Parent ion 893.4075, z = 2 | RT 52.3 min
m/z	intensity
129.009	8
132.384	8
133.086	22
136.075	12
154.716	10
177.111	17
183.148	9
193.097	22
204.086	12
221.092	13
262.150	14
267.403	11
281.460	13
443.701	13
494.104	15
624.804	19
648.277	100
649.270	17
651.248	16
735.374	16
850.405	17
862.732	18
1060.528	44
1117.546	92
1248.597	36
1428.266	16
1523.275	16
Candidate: GYESTMGPIDESKESR
Probability correct: 90%
Not ruled out: none close
Elemental formula: C73H116N20O30S | Calculated mass: 1784.7887 Da | Precursor error: +6.6 ppm | Backbone bonds with an ion: 7 of 15 | Residues whose order the peaks leave open: G1-Y2, E3-T5, P8-I9, E11-E14, S15-R16
Assignments:
- 136.075: imm(Y)
- 193.097: a2
- 221.092: b2
- 262.150: y2
- 624.804: y11(2+)
- 651.248: b6-H2O
- 735.374: y6
- 850.405: y7
- 1060.528: y9
- 1117.546: y10
- 1248.597: y11

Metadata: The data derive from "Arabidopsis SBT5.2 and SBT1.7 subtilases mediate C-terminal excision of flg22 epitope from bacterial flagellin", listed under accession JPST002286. Protein digestion was performed with trypsin. Instrument = Q Exactive; fragmentation = HCD.